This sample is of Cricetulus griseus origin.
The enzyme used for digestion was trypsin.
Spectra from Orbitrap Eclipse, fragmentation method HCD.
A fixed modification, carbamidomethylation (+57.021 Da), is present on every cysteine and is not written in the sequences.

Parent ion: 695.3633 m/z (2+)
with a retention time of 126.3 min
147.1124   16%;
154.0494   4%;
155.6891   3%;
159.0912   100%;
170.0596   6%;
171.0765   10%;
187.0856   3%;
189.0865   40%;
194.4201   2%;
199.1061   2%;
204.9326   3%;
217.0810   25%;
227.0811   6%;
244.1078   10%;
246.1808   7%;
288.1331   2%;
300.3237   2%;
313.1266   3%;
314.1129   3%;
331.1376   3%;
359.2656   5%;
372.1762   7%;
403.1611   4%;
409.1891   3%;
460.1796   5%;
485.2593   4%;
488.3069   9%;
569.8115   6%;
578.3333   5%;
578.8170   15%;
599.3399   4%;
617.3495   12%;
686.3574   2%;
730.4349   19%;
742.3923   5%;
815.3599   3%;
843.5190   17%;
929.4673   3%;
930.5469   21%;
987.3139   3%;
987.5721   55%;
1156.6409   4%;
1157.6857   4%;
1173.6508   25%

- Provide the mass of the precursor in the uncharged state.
  Taking the proton mass 1.00728 off the m/z and then multiplying by 2 gives 1388.712 Da.

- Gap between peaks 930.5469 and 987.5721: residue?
  Gap 57.0252: glycine (G), residue mass 57.0215.

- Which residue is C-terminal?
  Lysine (K)

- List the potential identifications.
  SEWGSLLEELVK
Probability: 99%

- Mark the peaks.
  147.1124 = y1 | 246.1808 = y2 | 359.2656 = y3 | 488.3069 = y4 | 617.3495 = y5 | 730.4349 = y6 | 843.5190 = y7 | 930.5469 = y8 | 987.5721 = y9 | 1173.6508 = y10 | 217.0810 = b2 | 403.1611 = b3 | 460.1796 = b4 | 599.3399 = y5-H2O | 578.8170 = y10-NH3^2+ | 189.0865 = a2 | 686.3574 = precursor-H2O^2+ | 244.1078 = int(WG) | 313.1266 = int(WGS-H2O) | 331.1376 = int(WGS) | 372.1762 = int(LEE) | 485.2593 = int(LLEE) | 159.0912 = immonium W

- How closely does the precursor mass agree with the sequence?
  theoretical_mz=695.3666; error=-4.8 ppm.

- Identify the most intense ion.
  The ion observed at m/z 159.0912 is immonium W. It represents the immonium ion of tryptophan.

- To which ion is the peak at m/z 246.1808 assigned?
  Peak at m/z 246.1808, assigned y2: the last 2 residues (VK), charge 1+.

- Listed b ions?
  b2, b3 and b4.